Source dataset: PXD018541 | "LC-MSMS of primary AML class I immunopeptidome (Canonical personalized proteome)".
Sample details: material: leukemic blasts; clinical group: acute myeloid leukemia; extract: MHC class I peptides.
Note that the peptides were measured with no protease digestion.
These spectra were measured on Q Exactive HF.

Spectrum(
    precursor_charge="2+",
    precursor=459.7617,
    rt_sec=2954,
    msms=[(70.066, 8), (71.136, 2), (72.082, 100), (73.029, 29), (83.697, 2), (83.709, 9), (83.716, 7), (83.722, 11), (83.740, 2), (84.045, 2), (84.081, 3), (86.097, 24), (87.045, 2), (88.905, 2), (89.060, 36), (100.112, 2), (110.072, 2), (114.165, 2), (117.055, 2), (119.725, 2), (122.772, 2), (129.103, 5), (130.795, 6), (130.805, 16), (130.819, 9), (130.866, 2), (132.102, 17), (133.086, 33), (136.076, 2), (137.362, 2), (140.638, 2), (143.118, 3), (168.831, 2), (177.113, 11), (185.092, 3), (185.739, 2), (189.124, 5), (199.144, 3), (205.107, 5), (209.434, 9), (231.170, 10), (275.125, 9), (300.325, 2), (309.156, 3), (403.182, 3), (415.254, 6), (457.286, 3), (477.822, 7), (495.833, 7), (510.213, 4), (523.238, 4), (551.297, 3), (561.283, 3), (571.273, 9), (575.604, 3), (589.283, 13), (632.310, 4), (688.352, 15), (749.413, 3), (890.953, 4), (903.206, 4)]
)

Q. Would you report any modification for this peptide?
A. No, none.

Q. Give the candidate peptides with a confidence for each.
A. HHGASVVVL (99%)

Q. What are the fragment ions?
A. 72.082 is immonium V, 86.097 is immonium L/I, 110.072 is immonium H, 132.102 is y1, 231.170 is y2, 275.125 is b2, 403.182 is b4, 571.273 is b6-H2O, 589.283 is b6, 688.352 is b7

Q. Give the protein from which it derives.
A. Tetratricopeptide repeat protein 28 (TTC28, Q96AY4), residues 211 to 219.

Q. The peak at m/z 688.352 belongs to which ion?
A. m/z: 688.352 | Ion: b7 | Description: the first 7 residues (HHGASVV), charge 1+

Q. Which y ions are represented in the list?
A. y1 and y2.

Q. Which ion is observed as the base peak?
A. The annotation at m/z 72.082 is immonium V, which stands for the immonium ion of valine.